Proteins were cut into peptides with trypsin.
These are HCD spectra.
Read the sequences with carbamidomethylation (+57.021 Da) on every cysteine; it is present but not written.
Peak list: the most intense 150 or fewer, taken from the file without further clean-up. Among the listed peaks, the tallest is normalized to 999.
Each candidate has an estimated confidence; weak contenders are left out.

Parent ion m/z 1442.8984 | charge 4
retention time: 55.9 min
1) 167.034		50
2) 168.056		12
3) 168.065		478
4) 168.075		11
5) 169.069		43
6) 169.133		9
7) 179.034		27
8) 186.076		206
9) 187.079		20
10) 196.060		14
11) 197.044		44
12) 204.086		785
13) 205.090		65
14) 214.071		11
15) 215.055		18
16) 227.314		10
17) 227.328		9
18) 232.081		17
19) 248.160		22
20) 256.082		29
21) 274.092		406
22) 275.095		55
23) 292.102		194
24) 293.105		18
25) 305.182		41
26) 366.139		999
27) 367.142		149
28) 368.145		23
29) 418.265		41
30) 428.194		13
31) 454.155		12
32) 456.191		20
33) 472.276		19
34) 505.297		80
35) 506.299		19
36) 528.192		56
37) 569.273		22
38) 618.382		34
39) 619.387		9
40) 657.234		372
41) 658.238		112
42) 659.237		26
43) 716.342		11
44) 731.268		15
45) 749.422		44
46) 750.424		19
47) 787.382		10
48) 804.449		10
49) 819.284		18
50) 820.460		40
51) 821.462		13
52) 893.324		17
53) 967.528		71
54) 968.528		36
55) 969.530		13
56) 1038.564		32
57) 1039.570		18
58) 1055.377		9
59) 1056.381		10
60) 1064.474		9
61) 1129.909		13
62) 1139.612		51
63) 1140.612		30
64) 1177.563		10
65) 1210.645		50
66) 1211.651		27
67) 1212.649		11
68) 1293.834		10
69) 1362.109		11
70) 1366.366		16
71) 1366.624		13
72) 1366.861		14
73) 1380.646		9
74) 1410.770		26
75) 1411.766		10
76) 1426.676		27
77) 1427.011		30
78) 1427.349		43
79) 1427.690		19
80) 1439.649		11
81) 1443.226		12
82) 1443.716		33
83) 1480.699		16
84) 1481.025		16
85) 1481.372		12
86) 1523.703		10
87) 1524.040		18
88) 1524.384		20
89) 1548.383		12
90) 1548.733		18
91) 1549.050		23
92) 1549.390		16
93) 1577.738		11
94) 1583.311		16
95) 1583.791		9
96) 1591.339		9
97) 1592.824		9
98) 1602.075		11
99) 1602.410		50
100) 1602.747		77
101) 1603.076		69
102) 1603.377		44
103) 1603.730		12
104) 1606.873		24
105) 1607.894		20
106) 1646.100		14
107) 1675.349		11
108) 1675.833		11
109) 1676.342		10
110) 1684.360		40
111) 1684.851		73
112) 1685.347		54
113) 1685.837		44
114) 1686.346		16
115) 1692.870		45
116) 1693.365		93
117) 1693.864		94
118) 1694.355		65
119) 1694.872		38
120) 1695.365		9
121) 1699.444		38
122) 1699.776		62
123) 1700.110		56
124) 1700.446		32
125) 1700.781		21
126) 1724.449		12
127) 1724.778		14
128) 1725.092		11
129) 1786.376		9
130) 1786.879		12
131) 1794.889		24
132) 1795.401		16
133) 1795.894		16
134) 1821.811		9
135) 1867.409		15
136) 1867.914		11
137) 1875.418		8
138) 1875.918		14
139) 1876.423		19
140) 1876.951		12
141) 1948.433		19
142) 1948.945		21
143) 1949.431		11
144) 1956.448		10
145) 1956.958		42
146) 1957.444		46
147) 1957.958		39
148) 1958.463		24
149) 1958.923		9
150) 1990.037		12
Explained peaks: no ion series assigned
First choice: no reliable match
Neutral mass: 5767.564 Da